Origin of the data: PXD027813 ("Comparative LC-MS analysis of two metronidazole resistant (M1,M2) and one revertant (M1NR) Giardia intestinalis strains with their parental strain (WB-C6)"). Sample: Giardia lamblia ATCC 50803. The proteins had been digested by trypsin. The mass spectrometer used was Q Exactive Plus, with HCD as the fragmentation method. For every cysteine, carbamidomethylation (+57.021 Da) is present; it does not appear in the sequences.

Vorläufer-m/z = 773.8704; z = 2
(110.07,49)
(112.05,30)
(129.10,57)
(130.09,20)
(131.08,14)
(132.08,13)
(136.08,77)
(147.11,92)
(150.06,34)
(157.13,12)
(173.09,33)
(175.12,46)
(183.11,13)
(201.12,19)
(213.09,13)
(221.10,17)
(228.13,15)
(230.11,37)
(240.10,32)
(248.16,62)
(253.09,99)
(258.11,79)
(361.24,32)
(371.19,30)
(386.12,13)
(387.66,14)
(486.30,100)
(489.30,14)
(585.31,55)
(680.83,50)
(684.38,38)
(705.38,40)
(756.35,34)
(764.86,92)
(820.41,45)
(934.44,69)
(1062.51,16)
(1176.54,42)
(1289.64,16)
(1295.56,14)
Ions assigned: y1 (147.11) | prec-H2O 2+ (764.86) | b2 (258.11) | y8 (934.44) | y2 (248.16) | y1-H2O (129.10) | y7 (820.41) | y10 (1176.54) | y6 (705.38) | a2 (230.11) | b2-H2O (240.10) | y3 (361.24) | b3 (371.19) | y1-NH3 (130.09) | y11 (1289.64) | y9 (1062.51) | int LN (228.13) | y4 (489.30)
Candidates:
* QELNQNDSEQLTK | confident, 99%
Modifications: none
Elemental formula: C62H103N19O27
Theoretical neutral mass: 1545.7271 Da
Mass error: -0.5 ppm
Bond coverage: 10 of 12
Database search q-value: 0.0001
Organism: Giardia intestinalis
Observed mass: 1545.726 Da